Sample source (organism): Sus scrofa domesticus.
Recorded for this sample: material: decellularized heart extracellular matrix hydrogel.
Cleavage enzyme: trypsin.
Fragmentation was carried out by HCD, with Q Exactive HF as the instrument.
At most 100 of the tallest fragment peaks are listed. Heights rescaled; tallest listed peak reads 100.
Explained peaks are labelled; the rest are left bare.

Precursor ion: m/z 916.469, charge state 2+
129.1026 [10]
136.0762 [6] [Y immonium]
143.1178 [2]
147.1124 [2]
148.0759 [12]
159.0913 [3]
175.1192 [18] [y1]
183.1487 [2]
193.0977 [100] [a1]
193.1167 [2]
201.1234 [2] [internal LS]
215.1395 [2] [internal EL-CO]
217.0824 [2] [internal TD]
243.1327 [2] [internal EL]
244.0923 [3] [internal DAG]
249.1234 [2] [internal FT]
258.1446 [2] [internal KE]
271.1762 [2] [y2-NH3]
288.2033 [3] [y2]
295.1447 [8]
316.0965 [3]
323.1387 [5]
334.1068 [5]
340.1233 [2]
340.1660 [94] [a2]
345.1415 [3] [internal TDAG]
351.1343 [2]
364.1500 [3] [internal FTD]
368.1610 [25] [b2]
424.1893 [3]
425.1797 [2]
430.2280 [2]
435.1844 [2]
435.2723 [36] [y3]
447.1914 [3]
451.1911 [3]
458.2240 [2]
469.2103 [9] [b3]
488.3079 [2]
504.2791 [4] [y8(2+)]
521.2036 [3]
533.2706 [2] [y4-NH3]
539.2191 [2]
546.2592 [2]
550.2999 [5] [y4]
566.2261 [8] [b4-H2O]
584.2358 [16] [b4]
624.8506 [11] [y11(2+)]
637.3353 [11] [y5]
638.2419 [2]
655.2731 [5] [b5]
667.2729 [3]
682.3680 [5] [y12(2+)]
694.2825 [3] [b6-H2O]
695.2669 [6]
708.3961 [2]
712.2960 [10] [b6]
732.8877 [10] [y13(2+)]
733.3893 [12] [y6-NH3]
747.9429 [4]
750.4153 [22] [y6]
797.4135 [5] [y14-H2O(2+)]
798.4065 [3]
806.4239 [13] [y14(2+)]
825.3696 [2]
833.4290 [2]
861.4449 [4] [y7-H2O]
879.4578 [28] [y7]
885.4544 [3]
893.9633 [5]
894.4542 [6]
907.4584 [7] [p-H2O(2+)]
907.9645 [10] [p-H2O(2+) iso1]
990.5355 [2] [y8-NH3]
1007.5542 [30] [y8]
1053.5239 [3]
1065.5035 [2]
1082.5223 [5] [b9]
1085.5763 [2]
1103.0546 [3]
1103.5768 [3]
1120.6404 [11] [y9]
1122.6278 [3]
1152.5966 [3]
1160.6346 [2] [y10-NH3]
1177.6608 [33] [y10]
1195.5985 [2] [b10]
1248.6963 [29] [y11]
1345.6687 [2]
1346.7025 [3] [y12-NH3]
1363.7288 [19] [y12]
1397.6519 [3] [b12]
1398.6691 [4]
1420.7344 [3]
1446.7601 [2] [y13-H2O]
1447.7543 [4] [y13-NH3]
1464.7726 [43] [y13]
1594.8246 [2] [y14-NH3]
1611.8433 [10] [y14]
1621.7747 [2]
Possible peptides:
- [Carbamidomethyl]-YFTDAGLKELSDFLR: 60%
- another sequence or form: 40%